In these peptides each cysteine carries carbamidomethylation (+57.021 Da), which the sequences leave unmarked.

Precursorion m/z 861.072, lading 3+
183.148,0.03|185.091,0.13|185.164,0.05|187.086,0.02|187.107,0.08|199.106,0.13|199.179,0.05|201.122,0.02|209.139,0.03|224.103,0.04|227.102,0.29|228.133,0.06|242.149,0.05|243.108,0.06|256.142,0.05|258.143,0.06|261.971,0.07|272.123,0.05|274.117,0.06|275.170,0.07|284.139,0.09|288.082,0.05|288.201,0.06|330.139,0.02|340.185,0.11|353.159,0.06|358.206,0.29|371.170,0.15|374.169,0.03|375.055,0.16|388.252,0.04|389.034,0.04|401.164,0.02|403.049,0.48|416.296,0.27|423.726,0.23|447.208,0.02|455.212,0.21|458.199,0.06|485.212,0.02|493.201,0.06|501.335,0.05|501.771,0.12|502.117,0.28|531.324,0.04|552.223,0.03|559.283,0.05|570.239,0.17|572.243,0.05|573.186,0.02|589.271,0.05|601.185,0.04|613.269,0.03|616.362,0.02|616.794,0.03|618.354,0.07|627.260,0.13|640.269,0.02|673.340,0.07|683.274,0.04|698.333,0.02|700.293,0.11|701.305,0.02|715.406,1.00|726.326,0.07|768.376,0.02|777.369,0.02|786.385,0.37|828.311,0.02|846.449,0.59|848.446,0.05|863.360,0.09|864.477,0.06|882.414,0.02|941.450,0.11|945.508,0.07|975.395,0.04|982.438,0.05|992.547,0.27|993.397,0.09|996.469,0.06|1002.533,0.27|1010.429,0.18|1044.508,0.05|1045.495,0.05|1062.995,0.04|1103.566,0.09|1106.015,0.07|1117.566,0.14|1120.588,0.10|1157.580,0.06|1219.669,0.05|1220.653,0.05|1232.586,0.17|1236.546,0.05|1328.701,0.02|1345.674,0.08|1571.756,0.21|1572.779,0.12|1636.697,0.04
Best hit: SPWSNQYFPELDDGVMPSDKLR
Assignment confidence: 99%
Chemical formula: C115H169N29O37S
Calculated mass: 2580.1955 Da
Share of listed intensity explained: 68%
Bond coverage: 18 of 21
Neutral mass: 2580.194 Da
Order taken from the database: S1-P2, P9-E10, L21-R22
Labelled peaks:
b2: 185.091
int. PE-CO: 199.106
int. PE: 227.102
int. NQ: 243.108
int. PW-CO: 256.142
int. DGV: 272.123
int. WS: 274.117
int. PW: 284.139
int. DDG: 288.082
y2: 288.201
int. SNQ: 330.139
int. PEL: 340.185
b3-H2O: 353.159
y6++: 358.206
b3: 371.170
int. FPE: 374.169
int. LDDG: 401.164
y3: 416.296
y7++: 423.726
int. PELD: 455.212
b4: 458.199
int. PWSN: 485.212
int. SNQY: 493.201
y9++: 501.771
y4: 531.324
y10++: 559.283
int. PELDD: 570.239
b5: 572.243
int. PWSNQ: 613.269
y11++: 616.794
y5: 618.354
int. PELDDG: 627.260
y12++: 673.340
b6-NH3: 683.274
b6: 700.293
y6: 715.406
y14++: 786.385
y7: 846.449
b7: 863.360
y16++: 941.450
y8: 945.508
a8: 982.438
b8-NH3: 993.397
y17-H2O++: 996.469
y9: 1002.533
b8: 1010.429
y19++: 1106.015
y10: 1117.566
y11: 1232.586
y12: 1345.674
y14: 1571.756
b14: 1636.697

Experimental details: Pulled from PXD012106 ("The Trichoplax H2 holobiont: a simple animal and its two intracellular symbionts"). The sample originates from Trichoplax sp. H2. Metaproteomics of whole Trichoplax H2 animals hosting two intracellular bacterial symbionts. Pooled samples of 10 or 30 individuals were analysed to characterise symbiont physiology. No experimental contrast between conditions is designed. Sample details: material: whole animals. The digesting enzyme was trypsin. Spectra from Q Exactive, fragmentation method HCD.